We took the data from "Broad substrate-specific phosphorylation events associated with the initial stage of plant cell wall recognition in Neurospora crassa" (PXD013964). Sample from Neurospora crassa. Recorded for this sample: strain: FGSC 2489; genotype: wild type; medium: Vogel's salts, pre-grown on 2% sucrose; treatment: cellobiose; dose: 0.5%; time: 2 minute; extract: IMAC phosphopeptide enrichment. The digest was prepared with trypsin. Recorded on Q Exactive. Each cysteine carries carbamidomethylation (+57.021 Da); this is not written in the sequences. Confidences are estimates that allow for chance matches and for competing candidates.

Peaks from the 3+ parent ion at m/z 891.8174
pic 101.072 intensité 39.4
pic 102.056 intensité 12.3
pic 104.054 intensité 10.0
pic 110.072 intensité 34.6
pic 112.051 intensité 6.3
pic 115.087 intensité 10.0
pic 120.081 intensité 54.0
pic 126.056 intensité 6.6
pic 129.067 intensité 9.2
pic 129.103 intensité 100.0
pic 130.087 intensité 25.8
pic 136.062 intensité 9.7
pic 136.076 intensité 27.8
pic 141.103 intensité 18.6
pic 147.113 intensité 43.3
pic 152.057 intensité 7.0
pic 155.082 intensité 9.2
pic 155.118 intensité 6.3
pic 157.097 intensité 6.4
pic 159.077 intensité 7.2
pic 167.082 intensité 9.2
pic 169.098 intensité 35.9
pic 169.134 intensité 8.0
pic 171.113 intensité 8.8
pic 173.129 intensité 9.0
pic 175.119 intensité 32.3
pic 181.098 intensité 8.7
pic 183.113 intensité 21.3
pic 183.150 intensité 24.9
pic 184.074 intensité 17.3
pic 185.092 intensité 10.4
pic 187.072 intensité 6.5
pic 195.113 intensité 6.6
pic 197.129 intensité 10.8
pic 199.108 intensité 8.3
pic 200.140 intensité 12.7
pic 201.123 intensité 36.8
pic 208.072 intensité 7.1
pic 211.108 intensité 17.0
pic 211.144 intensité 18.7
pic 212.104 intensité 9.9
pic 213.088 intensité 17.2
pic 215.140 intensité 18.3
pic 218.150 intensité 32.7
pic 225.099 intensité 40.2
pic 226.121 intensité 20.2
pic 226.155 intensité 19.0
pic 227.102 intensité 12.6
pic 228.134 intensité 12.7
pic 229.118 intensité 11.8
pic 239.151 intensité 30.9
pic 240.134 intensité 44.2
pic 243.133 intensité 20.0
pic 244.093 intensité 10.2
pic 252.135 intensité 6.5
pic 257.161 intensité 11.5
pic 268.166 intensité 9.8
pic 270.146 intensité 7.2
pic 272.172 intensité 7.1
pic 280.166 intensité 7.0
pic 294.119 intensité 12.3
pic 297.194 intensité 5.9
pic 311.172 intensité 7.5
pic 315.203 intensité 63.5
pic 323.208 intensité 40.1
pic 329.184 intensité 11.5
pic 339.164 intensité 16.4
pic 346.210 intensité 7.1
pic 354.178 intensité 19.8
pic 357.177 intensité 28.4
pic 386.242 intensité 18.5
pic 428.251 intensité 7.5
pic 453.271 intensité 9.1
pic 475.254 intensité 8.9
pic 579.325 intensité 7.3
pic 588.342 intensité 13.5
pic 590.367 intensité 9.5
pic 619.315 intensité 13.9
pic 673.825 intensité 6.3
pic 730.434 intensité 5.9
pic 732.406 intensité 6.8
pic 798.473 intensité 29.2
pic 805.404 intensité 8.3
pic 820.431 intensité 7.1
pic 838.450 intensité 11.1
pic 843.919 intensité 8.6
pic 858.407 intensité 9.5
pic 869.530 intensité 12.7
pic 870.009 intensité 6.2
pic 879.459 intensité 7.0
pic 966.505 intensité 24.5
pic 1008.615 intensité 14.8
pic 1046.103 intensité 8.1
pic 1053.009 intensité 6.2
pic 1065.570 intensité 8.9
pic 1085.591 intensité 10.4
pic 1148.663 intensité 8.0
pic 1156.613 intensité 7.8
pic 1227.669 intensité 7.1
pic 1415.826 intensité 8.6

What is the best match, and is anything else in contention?
EVQKPQQPPKPAVAS[Phospho]PLPILEQAK
ID confidence: 99%

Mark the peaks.
imm. Q = 101.07 | a1 = 102.06 | y1-H2O = 129.10 | y1-NH3 = 130.09 | y1 = 147.11 | y2-H2O = 200.14 | a2 = 201.12 | b2-H2O = 211.11 | y2 = 218.15 | b2 = 229.12 | int. PAV = 268.17 | int. KPA = 297.19 | int. PPK = 323.21 | a3 = 329.18 | b3-H2O = 339.16 | y3 = 346.21 | int. PQQ = 354.18 | b3 = 357.18 | int. PILE = 453.27 | y4 = 475.25 | y5 = 588.34 | int. PPKPAV = 590.37 | y7 = 798.47 | b7-H2O = 820.43 | b7 = 838.45 | y17-H3PO4 2+ = 869.53 | y9 = 1008.62 | y20-H3PO4 2+ = 1046.10 | y11-H3PO4 = 1148.66 | y14-H3PO4 = 1415.83

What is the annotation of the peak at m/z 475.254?
The peak at m/z 475.254 belongs to y4, i.e. the last 4 residues (EQAK), charge 1+.

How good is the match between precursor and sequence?
Calculated m/z: 891.8174; error: 0.0 ppm.

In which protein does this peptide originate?
Extracellular mutant protein 11 C-terminal domain-containing protein (NCU08826, Q7S8Y9), residues 562 to 585.

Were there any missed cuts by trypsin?
None present.